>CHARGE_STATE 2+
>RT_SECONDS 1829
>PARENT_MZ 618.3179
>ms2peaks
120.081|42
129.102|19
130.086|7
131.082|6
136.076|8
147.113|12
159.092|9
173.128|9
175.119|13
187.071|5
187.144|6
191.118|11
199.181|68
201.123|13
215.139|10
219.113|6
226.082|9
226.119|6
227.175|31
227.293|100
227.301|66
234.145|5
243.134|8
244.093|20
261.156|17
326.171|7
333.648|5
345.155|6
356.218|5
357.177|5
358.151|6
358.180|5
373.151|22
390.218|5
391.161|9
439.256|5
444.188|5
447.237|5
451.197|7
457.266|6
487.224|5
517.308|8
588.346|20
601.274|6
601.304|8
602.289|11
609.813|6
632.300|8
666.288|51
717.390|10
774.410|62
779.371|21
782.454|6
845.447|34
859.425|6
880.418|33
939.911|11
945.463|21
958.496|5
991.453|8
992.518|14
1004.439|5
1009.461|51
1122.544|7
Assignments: y1+ +R 175.119, y3+ +M[+15.9949]E 451.197, y5+ +SQ 666.288, y5++ 333.648, y6+ +L 779.371, y7+ +T 880.418, y8+ +E 1009.461, y9+ +L 1122.544, b2+ +LL 227.175, b3+ +E 356.218, b4+ +T 457.266, y5-CH4SO+ 602.289, y8-CH4SO+ 945.463, y8-H2O+ 991.453, b4-H2O+ 439.256, a2+ 199.181
Possible sequences:
1. LLETLSQM[+15.9949]ER (confidence 99%)
Molecular formula: C51H90N14O19S | Calculated monoisotopic mass: 1234.6227 Da | Precursor mass error: -1.2 ppm | Explained intensity: 33% | Protein: Two pore channel protein 1 (TPCN1, Q9ULQ1) | Organism: Homo sapiens | Measured neutral mass: 1234.621 Da

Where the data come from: This one is from Homo sapiens. Protease: trypsin. Mass spectrometer Orbitrap Exploris 480, fragmentation HCD.